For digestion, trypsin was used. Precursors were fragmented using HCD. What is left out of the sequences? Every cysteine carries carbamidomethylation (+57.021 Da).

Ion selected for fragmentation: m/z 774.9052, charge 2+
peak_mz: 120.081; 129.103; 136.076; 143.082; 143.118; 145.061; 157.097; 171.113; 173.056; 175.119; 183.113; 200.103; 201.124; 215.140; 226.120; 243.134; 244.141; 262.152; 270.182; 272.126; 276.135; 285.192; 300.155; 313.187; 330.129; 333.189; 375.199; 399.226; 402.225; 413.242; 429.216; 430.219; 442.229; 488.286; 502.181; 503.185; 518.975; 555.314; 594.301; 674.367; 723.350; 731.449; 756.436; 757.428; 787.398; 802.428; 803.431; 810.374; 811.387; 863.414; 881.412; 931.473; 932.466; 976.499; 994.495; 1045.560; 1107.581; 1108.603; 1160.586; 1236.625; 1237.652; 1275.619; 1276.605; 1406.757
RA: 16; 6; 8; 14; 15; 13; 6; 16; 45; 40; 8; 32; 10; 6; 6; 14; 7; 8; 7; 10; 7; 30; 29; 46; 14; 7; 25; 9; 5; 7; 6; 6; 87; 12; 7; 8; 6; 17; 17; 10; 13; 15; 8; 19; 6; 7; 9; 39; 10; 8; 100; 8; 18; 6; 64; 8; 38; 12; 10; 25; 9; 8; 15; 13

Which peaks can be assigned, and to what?
120.081 immonium F, 143.082 b1, 143.118 internal GL-CO, 171.113 internal GL, 175.119 y1, 200.103 b2, 215.140 internal LE-CO, 243.134 internal LE, 244.141 y2-H2O, 262.152 y2, 285.192 a3, 300.155 internal GLE, 313.187 b3, 333.189 y3, 413.242 internal GLEL, 442.229 b4, 555.314 b5, 594.301 y5, 723.350 y6, 810.374 y7, 881.412 y8, 994.495 y9, 1107.581 y10, 1236.625 y11

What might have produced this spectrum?
1. (carb)-VGLELIASENFASR: confident

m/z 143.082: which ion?
What appears at m/z 143.082 is b1, namely the first residue (V), charge 1+.

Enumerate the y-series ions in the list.
y1, y2, y3, y5, y6, y7, y8, y9, y10 and y11.